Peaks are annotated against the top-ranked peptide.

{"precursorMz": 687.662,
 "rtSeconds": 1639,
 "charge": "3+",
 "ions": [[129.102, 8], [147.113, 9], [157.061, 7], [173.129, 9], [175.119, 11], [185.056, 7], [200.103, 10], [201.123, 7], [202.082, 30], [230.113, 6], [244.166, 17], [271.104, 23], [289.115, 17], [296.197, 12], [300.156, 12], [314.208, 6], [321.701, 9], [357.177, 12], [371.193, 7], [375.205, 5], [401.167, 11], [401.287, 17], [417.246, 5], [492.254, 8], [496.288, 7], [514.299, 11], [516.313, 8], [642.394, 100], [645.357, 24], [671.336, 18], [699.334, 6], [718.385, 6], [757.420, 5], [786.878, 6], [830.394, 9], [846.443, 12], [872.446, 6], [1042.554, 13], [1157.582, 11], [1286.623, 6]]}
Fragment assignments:
- 147.11: y1
- 642.39: y5
- 321.70: y5++
- 757.42: y6
- 872.45: y7
- 1042.55: y9
- 1157.58: y10
- 1286.62: y11
- 786.88: y14++
- 830.39: y15++
- 202.08: b2
- 289.12: b3
- 129.10: y1-H2O
- 699.33: y12-NH3++
- 185.06: b2-NH3
- 271.10: b3-H2O
- 173.13: int. SL-CO
- 201.12: int. SL
- 230.11: int. TQ
- 401.17: int. DGLD
- 496.29: int. PRLE
Candidate sequences:
1. SNSLSGTQEDGLDDPRLEK (almost certain, 99%)
Molecular formula: C83H137N25O36
Share of listed intensity explained: 59%
Cleavages seen: 11 of 18
Taxon: Homo sapiens
Neutral mass: 2059.964 Da
Residues whose order the peaks leave open: S1-N2, G6-Q8, G11-L12, P15-E18

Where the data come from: Sample organism: Homo sapiens. The sample: clinical group: histologically normal; time: adult; material: monocytes; extract: basic reversed-phase peptide fractionation; method: basic reversed-phase fractionation, LTQ Orbitrap Elite; fraction: 10. These are HCD spectra.